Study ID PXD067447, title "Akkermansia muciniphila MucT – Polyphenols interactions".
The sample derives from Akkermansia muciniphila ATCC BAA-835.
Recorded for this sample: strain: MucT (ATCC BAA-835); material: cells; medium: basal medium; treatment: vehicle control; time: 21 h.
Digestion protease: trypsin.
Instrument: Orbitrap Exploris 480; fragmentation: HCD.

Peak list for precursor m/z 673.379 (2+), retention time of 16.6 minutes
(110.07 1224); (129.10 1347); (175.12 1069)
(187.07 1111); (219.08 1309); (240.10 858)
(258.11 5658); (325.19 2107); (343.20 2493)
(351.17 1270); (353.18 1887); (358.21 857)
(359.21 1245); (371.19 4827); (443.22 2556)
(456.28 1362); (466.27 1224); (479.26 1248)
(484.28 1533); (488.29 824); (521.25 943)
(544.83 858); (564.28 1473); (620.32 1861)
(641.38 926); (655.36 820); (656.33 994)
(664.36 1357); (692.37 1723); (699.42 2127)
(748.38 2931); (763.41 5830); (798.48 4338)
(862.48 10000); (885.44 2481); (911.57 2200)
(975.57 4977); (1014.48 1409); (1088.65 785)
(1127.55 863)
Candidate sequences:
#1 EGALIVANVKGM(ox)K (99%)
Modifications: oxidation on M12; Intensity explained: 70%; Bond coverage: 8 of 12; Protein match: Chaperonin GroEL (groEL, B2UKV8); Protein's organism: Akkermansia muciniphila; Neutral mass: 1344.743 Da
Explained peaks: y8 (862.48) | y7 (763.41) | b3 (258.11) | y9 (975.57) | b4 (371.19) | y8-CH4SO (798.48) | a4 (343.20) | y9-CH4SO (911.57) | y7-CH4SO (699.42) | b4-H2O (353.18) | y6 (692.37) | b5 (484.28) | a5 (456.28) | y1-H2O (129.10) | y3 (351.17) | y4 (479.26) | b5-H2O (466.27) | b2 (187.07) | p-CH4SO^2 (641.38) | b3-H2O (240.10) | y10^2 (544.83) | y9^2 (488.29) | y10 (1088.65)
Likely also present: SMLEHQVCGSVR (2+, m/z 673.32): y1 (175.12) | b2 (219.08) | y5 (521.25) | y6 (620.32) | y7 (748.38) | y8 (885.44) | y9 (1014.48)